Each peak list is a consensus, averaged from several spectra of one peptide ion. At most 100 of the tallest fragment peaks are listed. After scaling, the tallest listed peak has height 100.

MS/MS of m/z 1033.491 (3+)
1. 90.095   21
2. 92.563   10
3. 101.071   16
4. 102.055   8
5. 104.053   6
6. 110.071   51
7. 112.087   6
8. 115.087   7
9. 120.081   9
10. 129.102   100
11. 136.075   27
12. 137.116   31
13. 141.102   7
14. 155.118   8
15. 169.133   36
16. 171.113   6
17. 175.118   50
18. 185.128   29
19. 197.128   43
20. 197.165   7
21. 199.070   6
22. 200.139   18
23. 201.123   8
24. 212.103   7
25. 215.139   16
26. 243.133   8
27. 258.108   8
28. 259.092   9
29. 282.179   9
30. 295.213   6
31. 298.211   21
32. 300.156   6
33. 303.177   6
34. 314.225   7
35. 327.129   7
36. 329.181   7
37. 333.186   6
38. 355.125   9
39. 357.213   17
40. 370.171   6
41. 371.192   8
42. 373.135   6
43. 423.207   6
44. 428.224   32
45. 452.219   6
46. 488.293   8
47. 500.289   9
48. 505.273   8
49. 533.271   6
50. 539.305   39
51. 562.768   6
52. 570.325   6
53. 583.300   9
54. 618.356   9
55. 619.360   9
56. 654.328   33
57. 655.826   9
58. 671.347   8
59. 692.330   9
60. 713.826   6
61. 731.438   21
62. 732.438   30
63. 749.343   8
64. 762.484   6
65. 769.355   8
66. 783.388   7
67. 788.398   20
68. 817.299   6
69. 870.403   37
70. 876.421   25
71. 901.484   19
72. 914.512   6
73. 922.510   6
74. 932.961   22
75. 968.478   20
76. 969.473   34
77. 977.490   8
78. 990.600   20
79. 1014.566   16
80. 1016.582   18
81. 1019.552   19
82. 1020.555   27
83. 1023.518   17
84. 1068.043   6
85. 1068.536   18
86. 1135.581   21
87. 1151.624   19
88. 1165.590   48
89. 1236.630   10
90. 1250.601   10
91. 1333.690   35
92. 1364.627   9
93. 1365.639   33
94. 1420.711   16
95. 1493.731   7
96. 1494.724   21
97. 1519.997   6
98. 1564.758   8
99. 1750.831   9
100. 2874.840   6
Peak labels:
y1 175.12
y2 303.18
y4 539.31
y5 654.33
y6 769.36
y7 870.40
y8 969.47
y9 1068.54
y10 1165.59
y10(2+) 583.30
y11 1236.63
y12 1333.69
y13 1420.71
b4 428.22
b6 671.35
y3-NH3 423.21
y14-H2O(2+) 783.39
b2-NH3(2+) 120.08
b11-H2O(2+) 562.77
b15-H2O(2+) 713.83
b16-H2O(2+) 749.34
imm Q 101.07
imm M 104.05
imm H 110.07
imm R-NH3 112.09
imm Y 136.08
Peptide candidates:
  RVGDKDTGPN[Deamidated]TGGMGAYSPAPVVTDDVHQR [0.90]
Theoretical neutral mass: 3097.4523 Da | Backbone bonds with an ion: 14 of 29 | Residues the ladder does not order: R1-D4, K5-D6, T7-Y17, V27-H28

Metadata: The sample material stems from Escherichia coli. Fragmentation was carried out by HCD.